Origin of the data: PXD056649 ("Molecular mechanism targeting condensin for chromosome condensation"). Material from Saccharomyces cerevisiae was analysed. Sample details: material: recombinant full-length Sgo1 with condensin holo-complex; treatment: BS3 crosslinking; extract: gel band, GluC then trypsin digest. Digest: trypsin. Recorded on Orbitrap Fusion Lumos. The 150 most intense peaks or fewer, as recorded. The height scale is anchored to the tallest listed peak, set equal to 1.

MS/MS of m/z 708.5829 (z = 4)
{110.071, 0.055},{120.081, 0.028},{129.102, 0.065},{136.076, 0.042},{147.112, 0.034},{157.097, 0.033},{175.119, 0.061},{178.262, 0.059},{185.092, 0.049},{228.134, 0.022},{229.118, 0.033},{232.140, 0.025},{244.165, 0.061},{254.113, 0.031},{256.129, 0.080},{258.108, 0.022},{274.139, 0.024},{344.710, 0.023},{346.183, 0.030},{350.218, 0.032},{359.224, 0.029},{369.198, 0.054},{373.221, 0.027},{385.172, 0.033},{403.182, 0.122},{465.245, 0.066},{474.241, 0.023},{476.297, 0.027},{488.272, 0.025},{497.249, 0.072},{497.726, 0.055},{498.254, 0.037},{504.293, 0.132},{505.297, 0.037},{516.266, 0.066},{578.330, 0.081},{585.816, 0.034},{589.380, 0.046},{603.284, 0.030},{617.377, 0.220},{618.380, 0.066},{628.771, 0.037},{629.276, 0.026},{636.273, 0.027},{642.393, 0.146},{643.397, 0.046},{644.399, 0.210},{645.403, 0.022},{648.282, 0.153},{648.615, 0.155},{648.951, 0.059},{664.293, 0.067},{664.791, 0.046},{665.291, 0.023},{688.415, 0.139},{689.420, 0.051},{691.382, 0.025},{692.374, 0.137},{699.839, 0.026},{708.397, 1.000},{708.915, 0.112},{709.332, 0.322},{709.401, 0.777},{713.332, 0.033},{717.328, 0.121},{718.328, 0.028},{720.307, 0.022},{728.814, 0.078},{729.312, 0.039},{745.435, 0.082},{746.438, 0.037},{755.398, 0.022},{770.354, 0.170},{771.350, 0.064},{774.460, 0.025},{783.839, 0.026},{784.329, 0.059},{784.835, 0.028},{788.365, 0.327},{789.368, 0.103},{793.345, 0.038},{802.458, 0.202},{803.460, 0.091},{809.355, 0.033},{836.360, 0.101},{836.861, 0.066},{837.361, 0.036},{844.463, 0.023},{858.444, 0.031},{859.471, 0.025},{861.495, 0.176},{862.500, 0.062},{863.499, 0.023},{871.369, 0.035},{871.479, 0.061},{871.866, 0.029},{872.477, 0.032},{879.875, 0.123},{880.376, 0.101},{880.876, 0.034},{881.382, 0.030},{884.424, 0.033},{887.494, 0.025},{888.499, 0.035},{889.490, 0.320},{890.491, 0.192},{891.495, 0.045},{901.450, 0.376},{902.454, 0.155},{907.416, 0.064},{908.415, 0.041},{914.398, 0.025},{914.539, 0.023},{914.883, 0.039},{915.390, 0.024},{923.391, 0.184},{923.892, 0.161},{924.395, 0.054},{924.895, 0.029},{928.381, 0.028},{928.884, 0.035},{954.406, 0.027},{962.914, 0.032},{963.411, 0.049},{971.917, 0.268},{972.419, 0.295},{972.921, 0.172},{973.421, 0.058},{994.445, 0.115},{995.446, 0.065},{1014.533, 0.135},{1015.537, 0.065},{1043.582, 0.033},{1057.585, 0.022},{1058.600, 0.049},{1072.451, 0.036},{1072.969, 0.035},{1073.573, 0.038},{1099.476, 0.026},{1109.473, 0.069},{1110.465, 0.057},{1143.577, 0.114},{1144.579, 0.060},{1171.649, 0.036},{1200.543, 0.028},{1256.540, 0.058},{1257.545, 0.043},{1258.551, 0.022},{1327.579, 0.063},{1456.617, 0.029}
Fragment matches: y1 +R 175.12; y2 +G 232.14; y3 +H 369.20; y6 +NTE 713.33; y7 +G 770.35; y8 +H 907.42; y9 +S 994.45; y9^2+ 497.73; y10 +D 1109.47; y11 +F 1256.54; y11^2+ 628.77; y12 +A 1327.58; y12^2+ 664.29; y13 +E 1456.62; y13^2+ 728.81; y15^2+ +SQ 836.36; y16^2+ +S 879.88; y17^2+ +S 923.39; y18^2+ +P 971.92; y18^3+ 648.28; y21^2+ +GGS 1072.45; b4 504.29; b5 +I 617.38; b6 +A 688.42; b6^2+ 344.71; b7 +G 745.44; b7^2+ 373.22; b8 +G 802.46; b9 +S 889.49; b11 +PS 1073.57; y13-NH3^2+ 720.31; y14-H2O^2+ 783.84; y14-NH3^2+ 784.33; y16-NH3^2+ 871.37; y18-H2O^2+ 962.91; y18-NH3^2+ 963.41; b9-H2O 871.48; b12-NH3 1143.58; a4 476.30; a5 589.38; a8 774.46; a9 861.50; internal SP-CO 157.10; internal SP 185.09; internal QE 258.11; imm. H 110.07; imm. F 120.08; b4 isotope 505.30; b5 isotope 618.38; y11^2+ isotope 629.28; y18^3+ isotope 648.62; y18^3+ 2nd isotope 648.95; y12^2+ isotope 664.79; y12^2+ 2nd isotope 665.29; b6 isotope 689.42; y13^2+ isotope 729.31; b7 isotope 746.44; y14-NH3^2+ isotope 784.84; b8 isotope 803.46; y15^2+ isotope 836.86; y15^2+ 2nd isotope 837.36; a9 isotope 862.50; a9 2nd isotope 863.50; y16-NH3^2+ isotope 871.87; b9-H2O isotope 872.48; y16^2+ isotope 880.38; y16^2+ 2nd isotope 880.88; y16^2+ 3rd isotope 881.38; b9 isotope 890.49; b9 2nd isotope 891.50; y8 isotope 908.42; y17^2+ isotope 923.89; y17^2+ 2nd isotope 924.40; y17^2+ 3rd isotope 924.90; y18^2+ isotope 972.42; y18^2+ 2nd isotope 972.92; y18^2+ 3rd isotope 973.42; y9 isotope 995.45; b12-NH3 isotope 1144.58; y11 isotope 1257.55; y11 2nd isotope 1258.55
Leading candidate: RFSIIAGGSPSSSQEAFDSHGNTEHGR - high
Molecular formula: C118H179N39O43
Calculated mass: 2830.3019 Da
Matched intensity: 50%
Protein: Vacuolar zinc transporter ZRC1 (ZRC1, P20107)
Protein positions: 385-411
Organism: Saccharomyces cerevisiae
Residues the ladder does not order: R1-I4, S13-Q14, N22-E24